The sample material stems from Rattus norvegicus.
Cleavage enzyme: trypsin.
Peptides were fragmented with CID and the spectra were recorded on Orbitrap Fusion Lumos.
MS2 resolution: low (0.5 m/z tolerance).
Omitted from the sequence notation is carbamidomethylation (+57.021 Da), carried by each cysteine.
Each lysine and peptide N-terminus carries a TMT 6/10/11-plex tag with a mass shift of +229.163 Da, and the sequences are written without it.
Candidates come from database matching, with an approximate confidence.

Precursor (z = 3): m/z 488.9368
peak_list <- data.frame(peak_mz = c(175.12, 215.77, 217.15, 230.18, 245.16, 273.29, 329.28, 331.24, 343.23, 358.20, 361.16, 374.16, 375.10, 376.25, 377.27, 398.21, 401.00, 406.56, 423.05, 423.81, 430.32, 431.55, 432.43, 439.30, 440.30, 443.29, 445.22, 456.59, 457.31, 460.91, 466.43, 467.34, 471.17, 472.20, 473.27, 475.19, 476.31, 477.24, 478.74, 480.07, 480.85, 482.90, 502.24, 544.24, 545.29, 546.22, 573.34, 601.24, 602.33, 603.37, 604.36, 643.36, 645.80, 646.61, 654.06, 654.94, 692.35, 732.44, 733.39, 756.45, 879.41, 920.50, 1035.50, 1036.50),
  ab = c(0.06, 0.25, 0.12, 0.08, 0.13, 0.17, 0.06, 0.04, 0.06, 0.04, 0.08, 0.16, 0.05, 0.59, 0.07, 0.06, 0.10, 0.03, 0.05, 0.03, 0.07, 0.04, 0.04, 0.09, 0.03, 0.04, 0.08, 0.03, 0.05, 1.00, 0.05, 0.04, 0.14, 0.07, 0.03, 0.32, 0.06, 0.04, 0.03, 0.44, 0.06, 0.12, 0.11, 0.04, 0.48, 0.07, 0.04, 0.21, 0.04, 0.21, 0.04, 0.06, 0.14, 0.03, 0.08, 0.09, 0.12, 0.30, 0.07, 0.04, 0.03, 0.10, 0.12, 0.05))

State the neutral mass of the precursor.
1463.789 Da, the result of (m/z minus 1.00728) times 3.

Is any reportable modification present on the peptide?
No, none.

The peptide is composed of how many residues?
10 residues long.

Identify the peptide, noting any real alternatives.
SLDFLDDVRR
Conf.: 0.99

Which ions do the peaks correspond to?
y1+ (175.12); y3++ or b2++ (215.77); y4++ or b3++ (273.29); y2+ (331.24); y7++ or b6++ (460.91); precursor-H2O+++ (482.90); y4+ or b3+ (545.29); b9++ (645.80); b4+ (692.35); y7+ or b6+ (920.50); y8+ or b7+ (1035.50)

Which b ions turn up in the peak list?
b4 and b9.